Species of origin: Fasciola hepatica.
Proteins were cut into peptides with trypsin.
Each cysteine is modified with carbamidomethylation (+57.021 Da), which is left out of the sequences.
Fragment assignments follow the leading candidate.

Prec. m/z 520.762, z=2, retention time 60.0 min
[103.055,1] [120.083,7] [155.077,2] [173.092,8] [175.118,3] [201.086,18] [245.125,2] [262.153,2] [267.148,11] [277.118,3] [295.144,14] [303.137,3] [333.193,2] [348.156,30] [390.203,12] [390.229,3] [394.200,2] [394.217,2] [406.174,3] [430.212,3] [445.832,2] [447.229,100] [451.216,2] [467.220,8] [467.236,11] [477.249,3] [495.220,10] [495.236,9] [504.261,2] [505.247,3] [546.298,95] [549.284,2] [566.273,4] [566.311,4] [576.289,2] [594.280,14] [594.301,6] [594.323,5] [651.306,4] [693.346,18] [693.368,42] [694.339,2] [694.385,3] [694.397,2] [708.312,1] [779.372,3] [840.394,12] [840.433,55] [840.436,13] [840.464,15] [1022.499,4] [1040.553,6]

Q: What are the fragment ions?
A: 175.12 (y_1) | 262.15 (y_2) | 333.19 (y_3) | 390.20 (y_4) | 447.23 (y_5) | 546.30 (y_6) | 693.37 (y_7) | 840.44 (y_8) | 201.09 (b_2) | 348.16 (b_3) | 495.22 (b_4) | 594.30 (b_5) | 651.31 (b_6) | 779.37 (b_8) | 245.13 (y_2-17) | 430.21 (y_5-17) | 576.29 (b_5-18) | 173.09 (a_2) | 267.15 (int(FF-28)) | 277.12 (int(EF)) | 295.14 (int(FF)) | 120.08 (F immonium)

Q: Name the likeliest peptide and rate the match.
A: AEFFVGGASR (99%)

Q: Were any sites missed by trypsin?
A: No missed sites.

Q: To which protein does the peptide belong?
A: Calpain-B (D915_000674, A0A4E0RJT9), residues 132 to 141.

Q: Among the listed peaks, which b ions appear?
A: b2, b3, b4, b5, b6 and b8.